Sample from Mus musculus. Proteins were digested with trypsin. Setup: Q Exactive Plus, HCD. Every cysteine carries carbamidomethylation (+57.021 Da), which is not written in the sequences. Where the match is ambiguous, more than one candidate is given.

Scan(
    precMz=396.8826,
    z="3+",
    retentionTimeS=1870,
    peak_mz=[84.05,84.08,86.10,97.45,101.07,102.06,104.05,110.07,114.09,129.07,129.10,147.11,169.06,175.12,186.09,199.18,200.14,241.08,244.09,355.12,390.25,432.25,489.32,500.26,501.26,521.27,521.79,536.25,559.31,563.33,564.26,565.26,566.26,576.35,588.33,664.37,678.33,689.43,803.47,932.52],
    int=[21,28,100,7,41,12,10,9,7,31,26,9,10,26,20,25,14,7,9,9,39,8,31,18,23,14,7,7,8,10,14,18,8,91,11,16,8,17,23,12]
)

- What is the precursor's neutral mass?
  It comes to 1187.626 Da, via (m/z − 1.00728) × 3.

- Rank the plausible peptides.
  AGQENISVSKR, high

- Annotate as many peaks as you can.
  84.05 is Imm-E-18 | 84.08 is Imm-K-17 | 86.10 is Imm-L/I | 101.07 is a2 | 102.06 is Imm-E | 129.07 is b2 | 175.12 is y1 | 186.09 is int(GQ) | 244.09 is int(EN) | 390.25 is y3 | 489.32 is y4 | 521.79 is y9-18^2 | 559.31 is y10^2 | 576.35 is y5 | 689.43 is y6 | 803.47 is y7 | 932.52 is y8

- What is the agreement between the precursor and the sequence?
  The calculated m/z comes out at 396.8826, for an error of +0.1 ppm.

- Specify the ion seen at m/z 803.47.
  That peak, m/z 803.47, is y7: the last 7 residues (NISVSKR), charge 1+.

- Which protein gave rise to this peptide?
  Sodium/potassium-transporting ATPase subunit alpha-2 (Atp1a2, Q6PIE5), residues 433 to 443.